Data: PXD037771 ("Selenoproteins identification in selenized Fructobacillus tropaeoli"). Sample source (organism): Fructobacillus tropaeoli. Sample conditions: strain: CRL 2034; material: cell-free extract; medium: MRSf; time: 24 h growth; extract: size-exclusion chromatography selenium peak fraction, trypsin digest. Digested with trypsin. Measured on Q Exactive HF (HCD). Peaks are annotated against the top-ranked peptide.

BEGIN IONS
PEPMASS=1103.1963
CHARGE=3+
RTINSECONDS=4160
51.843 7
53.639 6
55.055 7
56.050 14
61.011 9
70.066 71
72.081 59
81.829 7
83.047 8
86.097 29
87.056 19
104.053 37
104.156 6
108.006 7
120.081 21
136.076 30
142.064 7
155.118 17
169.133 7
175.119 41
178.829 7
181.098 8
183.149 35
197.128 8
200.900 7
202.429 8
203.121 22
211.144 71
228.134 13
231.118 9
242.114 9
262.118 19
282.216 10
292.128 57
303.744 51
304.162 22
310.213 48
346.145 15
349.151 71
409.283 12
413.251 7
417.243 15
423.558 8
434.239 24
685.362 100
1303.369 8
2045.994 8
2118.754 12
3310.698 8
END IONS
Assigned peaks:
m/z 70.066: immonium P
m/z 72.081: immonium V
m/z 86.097: immonium L/I
m/z 87.056: immonium N
m/z 104.053: immonium M
m/z 120.081: immonium F
m/z 175.119: y1
m/z 183.149: internal PL-CO
m/z 203.121: a2
m/z 211.144: internal PL
m/z 228.134: internal NL
m/z 231.118: b2
m/z 262.118: internal FN
m/z 304.162: y2
m/z 310.213: internal PLV
m/z 346.145: b3
m/z 409.283: internal PLVV
m/z 417.243: y3
m/z 685.362: y6
Potential peptides:
  VMDSTASSLSMENNMPLVVFNLNQPGNIER [60%]
Precursor neutral mass: 3306.567 Da